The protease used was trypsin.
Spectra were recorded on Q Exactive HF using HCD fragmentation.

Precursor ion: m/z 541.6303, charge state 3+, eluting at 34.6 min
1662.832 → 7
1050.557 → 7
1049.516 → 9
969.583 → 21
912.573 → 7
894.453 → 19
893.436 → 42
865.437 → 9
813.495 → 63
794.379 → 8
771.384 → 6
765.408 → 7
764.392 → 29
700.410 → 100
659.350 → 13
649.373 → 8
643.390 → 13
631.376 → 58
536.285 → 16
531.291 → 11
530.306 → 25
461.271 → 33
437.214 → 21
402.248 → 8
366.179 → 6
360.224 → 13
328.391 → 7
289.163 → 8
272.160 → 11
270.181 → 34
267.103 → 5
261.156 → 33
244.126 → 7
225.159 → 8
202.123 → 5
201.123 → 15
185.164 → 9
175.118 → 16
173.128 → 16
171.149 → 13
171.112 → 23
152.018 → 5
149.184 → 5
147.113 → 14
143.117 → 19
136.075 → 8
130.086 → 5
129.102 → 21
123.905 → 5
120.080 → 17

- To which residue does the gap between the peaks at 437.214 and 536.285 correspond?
  They sit 99.071 apart, and that matches valine (V) (residue mass 99.068).

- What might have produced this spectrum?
  VAEHVLDEVGITVNK (very high)

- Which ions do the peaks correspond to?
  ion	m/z
y1-H2O	129.102
y1-NH3	130.086
a2	143.117
y1	147.113
b2	171.112
y2-NH3	244.126
y2	261.156
internal-VGI	270.181
a3	272.160
y3	360.224
internal-EHV	366.179
b4	437.214
y4	461.271
b5	536.285
y6	631.376
b7	764.392
a8	865.437
b8	893.436
b10	1049.516